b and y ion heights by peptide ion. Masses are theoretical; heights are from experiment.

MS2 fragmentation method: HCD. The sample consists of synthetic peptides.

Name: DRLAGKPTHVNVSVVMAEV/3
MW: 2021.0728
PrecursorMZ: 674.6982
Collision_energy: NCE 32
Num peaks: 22
118.086 12 y1
247.129 7 y2
272.135 2 b2
318.166 4 y3
449.206 2 y4
456.257 2 b4
488.770 3 b9²⁺
513.278 2 b5
538.304 7 b10²⁺
595.325 6 b11²⁺
641.373 5 b6
644.860 19 b12²⁺
688.376 37 b13²⁺
737.910 96 b14²⁺
738.426 62 b7
787.444 100 b15²⁺
839.473 4 b8
852.964 28 b16²⁺
888.483 16 b17²⁺
953.004 5 b18²⁺
976.532 1 b9
1075.601 1 b10

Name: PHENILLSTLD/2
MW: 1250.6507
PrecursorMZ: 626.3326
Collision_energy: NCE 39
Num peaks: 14
134.045 4 y1
235.119 55 b2
247.129 38 y2
296.148 6 b5²⁺
352.690 10 b6²⁺
364.162 21 b3
409.232 1 b7²⁺
452.748 1 b8²⁺
478.204 40 b4
591.289 100 b5
704.373 69 b6
817.457 12 b7
904.489 2 b8
1005.536 1 b9

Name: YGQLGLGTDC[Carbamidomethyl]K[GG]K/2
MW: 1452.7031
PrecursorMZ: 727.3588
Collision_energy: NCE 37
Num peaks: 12
147.113 43 y1
221.092 36 b2
349.151 87 b3
389.251 59 y2
549.281 51 y3
664.308 32 y4
765.356 27 y5
822.377 84 y6
905.436 67 b9
935.461 45 y7
992.483 100 y8
1105.567 31 y9

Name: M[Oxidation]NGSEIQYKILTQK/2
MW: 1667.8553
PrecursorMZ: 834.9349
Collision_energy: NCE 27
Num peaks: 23
147.113 39 y1
262.086 52 b2
275.171 36 y2
319.107 39 b3
376.219 94 y3
406.139 18 b4
489.303 73 y4
535.182 33 b5
602.387 55 y5
648.266 12 b6
704.396 45 y12²⁺
730.482 48 y6
761.417 15 y13²⁺
776.324 12 b7
893.545 64 y7
939.388 15 b8
1021.604 100 y8
1134.688 76 y9
1180.567 36 b10
1263.731 39 y10
1293.651 18 b11
1394.698 12 b12
1407.784 12 y12

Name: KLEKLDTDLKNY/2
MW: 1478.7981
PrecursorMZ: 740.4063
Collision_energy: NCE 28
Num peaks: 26
182.081 9 y1
242.186 20 b2
296.124 44 y2
371.229 16 b3
424.219 26 y3
472.258 7 b8²⁺
499.324 17 b4
528.800 6 b9²⁺
537.303 22 y4
592.848 57 b10²⁺
612.408 18 b5
619.817 3 y10²⁺
649.869 100 b11²⁺
652.330 3 y5
676.359 9 y11²⁺
727.435 23 b6
753.378 10 y6
828.483 6 b7
868.405 8 y7
943.509 53 b8
981.489 11 y8
1056.594 66 b9
1109.584 7 y9
1184.688 25 b10
1238.626 8 y10
1351.710 3 y11

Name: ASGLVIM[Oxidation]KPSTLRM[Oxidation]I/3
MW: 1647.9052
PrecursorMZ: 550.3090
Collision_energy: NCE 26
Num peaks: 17
159.076 23 b2
216.098 8 b3
329.182 22 b4
417.231 4 y7²⁺
428.250 11 b5
435.238 2 y3
481.279 7 y8²⁺
541.334 1 b6
554.796 22 y9²⁺
611.338 84 y10²⁺
660.873 100 y11²⁺
717.415 9 y12²⁺
736.402 1 y6
745.925 53 y13²⁺
789.441 13 y14²⁺
833.455 12 y7
961.550 2 y8

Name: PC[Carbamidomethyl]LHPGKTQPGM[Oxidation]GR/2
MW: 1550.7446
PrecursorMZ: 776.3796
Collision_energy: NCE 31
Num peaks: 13
258.091 17 b2
371.175 35 b3
508.234 65 b4
522.766 9 y10²⁺
533.250 13 y5
591.296 17 y11²⁺
647.838 9 y12²⁺
727.853 9 y13²⁺
762.356 9 y7
947.473 9 y9
1019.509 9 b9
1044.526 100 y10
1181.584 9 y11

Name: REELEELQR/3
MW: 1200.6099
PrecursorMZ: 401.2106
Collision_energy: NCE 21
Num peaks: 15
175.119 16 y1
208.634 9 y3²⁺
264.642 2 b4²⁺
273.156 3 y4²⁺
286.151 15 b2
303.178 37 y2
329.164 6 b5²⁺
337.677 1 y5²⁺
415.194 79 b3
416.262 60 y3
528.278 100 b4
545.304 88 y4
657.320 48 b5
674.347 22 y5
786.363 25 b6

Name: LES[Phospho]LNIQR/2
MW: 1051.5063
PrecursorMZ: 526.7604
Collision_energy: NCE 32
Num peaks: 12
175.119 42 y1
243.134 47 b2
265.656 2 y4²⁺
303.178 51 y2
410.132 12 b3
416.262 47 y3
470.218 2 y7²⁺
530.305 100 y4
637.259 2 b5
643.389 44 y5
810.387 38 y6
939.430 4 y7

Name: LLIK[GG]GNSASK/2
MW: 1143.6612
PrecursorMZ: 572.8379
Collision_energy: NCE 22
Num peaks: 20
147.113 3 y1
227.175 42 b2
234.145 6 y2
305.182 2 y3
340.259 10 b3
392.214 2 y4
403.212 6 y7²⁺
459.754 100 y8²⁺
506.257 4 y5
516.296 25 y9²⁺
563.278 57 y6
582.397 28 b4
639.419 2 b5
753.462 2 b6
805.416 50 y7
840.494 2 b7
911.531 4 b8
918.500 50 y8
998.563 4 b9
1031.584 1 y9